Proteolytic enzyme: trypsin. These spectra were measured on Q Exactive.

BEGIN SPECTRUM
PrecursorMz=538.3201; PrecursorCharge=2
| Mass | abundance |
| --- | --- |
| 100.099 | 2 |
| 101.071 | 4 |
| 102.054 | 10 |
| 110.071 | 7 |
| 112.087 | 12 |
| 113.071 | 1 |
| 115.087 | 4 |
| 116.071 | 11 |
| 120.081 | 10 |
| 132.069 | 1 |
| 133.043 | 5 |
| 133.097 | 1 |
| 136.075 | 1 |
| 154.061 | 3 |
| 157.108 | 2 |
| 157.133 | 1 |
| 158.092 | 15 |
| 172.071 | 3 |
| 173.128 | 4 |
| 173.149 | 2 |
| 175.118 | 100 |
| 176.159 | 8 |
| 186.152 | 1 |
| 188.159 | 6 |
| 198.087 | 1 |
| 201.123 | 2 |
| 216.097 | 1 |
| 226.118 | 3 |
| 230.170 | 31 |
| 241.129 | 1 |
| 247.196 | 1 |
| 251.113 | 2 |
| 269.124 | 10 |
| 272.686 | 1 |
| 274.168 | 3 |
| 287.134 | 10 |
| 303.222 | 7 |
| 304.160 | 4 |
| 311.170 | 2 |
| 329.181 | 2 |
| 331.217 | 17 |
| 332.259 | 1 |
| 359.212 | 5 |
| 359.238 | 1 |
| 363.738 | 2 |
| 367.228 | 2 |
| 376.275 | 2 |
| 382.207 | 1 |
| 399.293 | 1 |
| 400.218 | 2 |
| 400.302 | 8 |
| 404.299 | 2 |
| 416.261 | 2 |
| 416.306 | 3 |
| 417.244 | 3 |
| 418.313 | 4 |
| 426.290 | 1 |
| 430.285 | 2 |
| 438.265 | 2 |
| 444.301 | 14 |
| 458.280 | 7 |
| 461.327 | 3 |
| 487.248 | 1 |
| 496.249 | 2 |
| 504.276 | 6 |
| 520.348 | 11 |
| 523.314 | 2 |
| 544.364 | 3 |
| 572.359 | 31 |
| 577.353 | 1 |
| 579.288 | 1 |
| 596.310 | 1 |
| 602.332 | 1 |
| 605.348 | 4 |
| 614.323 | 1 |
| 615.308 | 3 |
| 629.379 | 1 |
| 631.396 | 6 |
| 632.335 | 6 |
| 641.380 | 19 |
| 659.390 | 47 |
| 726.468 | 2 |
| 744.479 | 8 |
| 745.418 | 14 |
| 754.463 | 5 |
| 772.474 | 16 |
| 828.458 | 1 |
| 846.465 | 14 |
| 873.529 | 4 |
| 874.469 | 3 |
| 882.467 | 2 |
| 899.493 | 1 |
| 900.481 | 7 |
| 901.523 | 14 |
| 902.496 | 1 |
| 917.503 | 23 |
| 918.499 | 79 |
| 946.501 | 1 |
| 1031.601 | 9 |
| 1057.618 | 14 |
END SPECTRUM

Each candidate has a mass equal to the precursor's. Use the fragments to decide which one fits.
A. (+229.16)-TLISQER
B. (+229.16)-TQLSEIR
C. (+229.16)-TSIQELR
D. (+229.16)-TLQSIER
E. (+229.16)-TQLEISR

D
Matched b and y ions by option: 8 for A, 8 for B, 6 for C, 12 for D and 6 for E.

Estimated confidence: 0.99
Assignments: 175.118 (y_1), 304.160 (y_2), 417.244 (y_3), 504.276 (y_4), 632.335 (y_5), 745.418 (y_6), 331.217 (b_1), 444.301 (b_2), 572.359 (b_3), 659.390 (b_4), 772.474 (b_5), 901.523 (b_6), 157.108 (y_1-18), 158.092 (y_1-17), 287.134 (y_2-17), 400.218 (y_3-17), 487.248 (y_4-17), 614.323 (y_5-18), 615.308 (y_5-17), 426.290 (b_2-18), 641.380 (b_4-18), 754.463 (b_5-18), 303.222 (a_1), 416.306 (a_2), 544.364 (a_3), 631.396 (a_4), 744.479 (a_5), 173.128 (int SI-28), 198.087 (int QS-18), 201.123 (int SI), 216.097 (int QS), 311.170 (int LQS-18), 329.181 (int LQS), 101.071 (imm(Q)), 102.054 (imm(E)), 112.087 (imm(R-17)), 230.170 (whole tag)